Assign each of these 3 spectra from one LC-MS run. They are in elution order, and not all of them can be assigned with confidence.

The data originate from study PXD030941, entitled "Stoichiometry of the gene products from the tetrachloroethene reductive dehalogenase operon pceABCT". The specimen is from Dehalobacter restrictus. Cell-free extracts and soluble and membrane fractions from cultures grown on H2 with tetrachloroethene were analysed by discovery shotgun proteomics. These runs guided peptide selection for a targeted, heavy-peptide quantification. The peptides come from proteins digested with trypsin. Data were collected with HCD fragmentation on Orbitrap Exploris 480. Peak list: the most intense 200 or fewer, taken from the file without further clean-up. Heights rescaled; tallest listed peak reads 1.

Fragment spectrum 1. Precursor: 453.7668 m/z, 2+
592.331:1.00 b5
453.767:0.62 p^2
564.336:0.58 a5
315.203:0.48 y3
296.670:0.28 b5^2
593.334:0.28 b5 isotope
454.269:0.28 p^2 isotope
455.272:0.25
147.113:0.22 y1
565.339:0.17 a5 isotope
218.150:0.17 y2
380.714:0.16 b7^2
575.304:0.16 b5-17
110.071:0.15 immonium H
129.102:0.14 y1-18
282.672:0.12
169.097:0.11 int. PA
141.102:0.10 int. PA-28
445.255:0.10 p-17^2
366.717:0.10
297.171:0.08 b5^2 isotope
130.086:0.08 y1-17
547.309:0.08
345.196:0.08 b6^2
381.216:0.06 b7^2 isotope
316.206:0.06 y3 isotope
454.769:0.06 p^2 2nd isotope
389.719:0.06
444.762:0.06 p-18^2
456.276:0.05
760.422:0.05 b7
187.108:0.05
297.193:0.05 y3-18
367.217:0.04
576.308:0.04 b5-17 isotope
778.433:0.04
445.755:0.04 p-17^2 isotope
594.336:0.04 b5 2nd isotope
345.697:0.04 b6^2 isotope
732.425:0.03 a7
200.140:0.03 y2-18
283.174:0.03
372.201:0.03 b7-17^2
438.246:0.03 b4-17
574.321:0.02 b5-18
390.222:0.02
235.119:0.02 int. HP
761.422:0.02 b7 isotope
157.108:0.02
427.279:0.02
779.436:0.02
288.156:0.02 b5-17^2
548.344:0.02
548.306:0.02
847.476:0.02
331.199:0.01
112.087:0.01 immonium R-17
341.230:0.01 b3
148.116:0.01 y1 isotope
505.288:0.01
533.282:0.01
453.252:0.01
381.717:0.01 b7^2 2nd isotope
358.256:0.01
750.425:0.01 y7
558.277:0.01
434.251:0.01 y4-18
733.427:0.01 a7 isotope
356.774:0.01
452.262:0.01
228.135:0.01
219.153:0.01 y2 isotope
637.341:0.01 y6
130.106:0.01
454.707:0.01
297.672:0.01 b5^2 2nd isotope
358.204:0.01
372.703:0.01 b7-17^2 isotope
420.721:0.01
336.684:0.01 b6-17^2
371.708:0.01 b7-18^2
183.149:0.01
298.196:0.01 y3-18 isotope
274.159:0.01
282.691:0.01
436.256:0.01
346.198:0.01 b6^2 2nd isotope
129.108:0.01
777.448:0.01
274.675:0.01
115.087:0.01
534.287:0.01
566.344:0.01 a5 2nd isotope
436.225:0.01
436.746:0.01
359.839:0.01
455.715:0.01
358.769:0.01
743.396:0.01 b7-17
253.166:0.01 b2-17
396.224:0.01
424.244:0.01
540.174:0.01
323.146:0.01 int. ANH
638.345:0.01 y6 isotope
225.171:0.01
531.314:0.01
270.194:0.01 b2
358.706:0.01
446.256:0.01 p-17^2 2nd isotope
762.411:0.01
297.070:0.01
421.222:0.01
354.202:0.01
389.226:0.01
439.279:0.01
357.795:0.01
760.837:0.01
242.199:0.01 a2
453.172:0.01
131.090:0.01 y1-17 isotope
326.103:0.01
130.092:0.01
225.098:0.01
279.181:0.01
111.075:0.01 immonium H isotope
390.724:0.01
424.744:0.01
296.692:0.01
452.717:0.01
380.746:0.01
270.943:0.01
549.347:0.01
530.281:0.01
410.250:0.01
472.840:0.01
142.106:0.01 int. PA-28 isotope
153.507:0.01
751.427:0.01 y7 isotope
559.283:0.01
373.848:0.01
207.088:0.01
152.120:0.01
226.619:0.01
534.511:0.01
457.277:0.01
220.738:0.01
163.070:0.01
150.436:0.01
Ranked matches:
1. RLANHPAK, 0.99

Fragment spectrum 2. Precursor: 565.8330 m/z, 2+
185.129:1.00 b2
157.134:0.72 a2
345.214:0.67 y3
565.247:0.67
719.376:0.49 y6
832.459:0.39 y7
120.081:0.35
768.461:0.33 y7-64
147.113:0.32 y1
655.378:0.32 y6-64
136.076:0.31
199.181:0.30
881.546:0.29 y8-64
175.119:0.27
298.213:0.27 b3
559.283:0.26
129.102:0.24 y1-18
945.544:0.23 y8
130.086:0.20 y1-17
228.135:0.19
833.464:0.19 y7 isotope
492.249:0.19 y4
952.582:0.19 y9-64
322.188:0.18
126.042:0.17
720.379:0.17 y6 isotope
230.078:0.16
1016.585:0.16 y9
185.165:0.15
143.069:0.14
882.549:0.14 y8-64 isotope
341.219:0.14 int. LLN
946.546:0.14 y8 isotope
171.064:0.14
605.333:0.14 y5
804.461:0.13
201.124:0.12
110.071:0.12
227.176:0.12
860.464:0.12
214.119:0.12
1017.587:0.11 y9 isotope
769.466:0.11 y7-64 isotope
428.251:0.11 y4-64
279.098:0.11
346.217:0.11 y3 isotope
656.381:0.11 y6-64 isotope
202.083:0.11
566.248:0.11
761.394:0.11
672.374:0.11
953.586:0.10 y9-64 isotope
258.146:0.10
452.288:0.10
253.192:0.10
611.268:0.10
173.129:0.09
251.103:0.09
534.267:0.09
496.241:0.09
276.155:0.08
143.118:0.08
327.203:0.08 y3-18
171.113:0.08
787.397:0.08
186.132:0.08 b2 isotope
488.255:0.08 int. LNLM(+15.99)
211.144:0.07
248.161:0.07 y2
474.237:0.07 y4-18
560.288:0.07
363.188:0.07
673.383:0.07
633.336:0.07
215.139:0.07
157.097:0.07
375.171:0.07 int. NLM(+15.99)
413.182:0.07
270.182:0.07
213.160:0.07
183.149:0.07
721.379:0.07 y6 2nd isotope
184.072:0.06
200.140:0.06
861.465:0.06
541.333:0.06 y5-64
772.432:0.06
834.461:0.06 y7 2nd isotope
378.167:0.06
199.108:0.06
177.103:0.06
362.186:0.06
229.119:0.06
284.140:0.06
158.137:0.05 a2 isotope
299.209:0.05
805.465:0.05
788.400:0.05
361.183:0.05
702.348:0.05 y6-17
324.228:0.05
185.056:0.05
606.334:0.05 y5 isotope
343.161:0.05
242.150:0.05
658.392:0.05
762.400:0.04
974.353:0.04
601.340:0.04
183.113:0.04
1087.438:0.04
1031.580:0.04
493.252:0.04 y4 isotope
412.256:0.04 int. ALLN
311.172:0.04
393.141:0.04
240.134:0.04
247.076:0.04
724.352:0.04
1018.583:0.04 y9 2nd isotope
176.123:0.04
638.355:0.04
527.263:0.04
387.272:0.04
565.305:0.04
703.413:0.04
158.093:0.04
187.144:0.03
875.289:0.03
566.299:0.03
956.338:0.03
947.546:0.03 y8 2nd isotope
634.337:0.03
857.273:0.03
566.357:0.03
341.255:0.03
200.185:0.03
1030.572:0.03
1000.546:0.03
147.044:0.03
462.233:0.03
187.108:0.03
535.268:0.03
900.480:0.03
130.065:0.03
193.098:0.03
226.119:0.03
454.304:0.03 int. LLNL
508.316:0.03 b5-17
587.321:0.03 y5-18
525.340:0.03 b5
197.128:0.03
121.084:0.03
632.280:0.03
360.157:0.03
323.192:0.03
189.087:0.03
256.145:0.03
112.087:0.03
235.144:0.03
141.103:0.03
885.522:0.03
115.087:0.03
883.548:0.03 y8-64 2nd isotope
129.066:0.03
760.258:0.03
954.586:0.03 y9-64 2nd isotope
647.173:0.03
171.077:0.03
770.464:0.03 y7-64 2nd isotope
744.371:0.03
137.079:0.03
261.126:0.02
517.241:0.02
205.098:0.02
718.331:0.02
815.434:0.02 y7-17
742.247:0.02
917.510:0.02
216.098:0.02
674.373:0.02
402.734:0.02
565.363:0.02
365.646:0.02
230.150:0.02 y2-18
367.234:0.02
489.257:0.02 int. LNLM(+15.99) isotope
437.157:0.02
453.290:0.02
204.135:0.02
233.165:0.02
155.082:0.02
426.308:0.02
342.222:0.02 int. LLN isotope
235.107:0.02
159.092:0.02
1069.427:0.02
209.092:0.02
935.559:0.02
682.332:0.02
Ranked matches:
1. IALLNLM(+15.99)PTK picked at isotope +1, 0.90

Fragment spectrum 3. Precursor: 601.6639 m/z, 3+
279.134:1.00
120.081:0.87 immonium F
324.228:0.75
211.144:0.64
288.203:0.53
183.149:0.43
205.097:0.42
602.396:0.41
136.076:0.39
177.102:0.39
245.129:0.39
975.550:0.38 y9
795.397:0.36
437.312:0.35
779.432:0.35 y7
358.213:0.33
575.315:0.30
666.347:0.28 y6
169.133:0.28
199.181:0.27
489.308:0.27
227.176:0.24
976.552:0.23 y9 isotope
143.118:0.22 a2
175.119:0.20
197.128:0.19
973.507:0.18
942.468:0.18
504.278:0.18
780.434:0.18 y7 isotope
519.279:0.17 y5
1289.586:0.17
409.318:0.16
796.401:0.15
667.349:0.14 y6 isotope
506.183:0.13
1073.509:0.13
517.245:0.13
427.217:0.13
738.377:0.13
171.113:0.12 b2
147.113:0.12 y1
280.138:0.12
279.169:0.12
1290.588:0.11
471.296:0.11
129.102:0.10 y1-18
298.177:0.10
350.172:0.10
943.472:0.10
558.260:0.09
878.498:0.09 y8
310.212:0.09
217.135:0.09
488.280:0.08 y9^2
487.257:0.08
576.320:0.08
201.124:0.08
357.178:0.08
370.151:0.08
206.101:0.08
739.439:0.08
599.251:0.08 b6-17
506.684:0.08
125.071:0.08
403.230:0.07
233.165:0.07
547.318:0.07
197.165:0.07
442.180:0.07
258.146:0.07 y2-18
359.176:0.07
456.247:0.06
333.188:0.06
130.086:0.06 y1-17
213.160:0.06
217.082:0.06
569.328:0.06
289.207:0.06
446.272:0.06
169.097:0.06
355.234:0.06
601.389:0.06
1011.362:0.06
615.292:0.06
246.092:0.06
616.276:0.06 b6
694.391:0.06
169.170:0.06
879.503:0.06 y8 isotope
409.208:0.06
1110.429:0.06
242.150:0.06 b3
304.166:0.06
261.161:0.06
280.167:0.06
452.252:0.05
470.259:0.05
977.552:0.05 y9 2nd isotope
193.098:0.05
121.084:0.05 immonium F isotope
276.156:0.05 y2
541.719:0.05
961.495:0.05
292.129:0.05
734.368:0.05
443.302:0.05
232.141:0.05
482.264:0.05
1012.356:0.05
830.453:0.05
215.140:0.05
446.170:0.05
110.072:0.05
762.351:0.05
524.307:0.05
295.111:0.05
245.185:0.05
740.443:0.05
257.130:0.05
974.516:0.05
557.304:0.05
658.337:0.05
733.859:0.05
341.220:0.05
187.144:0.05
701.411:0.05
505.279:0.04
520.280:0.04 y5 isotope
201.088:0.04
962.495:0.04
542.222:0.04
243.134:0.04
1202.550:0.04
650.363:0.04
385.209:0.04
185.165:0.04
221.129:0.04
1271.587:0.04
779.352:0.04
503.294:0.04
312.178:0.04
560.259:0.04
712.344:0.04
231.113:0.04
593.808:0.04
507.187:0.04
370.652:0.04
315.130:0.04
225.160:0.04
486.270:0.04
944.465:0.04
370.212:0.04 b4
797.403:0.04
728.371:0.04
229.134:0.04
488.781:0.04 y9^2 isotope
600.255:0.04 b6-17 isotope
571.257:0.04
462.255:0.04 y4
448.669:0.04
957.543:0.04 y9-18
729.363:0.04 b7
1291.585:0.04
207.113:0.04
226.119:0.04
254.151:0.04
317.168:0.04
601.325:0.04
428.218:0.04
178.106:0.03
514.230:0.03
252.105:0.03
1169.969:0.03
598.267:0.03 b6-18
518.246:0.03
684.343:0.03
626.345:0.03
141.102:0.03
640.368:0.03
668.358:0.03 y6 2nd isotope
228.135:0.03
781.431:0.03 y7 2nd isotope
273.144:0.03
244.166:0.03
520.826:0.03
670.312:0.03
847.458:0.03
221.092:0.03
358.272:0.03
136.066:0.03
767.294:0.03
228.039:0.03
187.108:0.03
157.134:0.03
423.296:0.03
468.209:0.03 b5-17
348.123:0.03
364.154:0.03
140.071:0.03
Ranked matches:
1. GLAQN(+0.98)MIVPVLFGSVEK, 0.60
2. GLAQ(+0.98)NMIVPVLFGSVEK, 0.30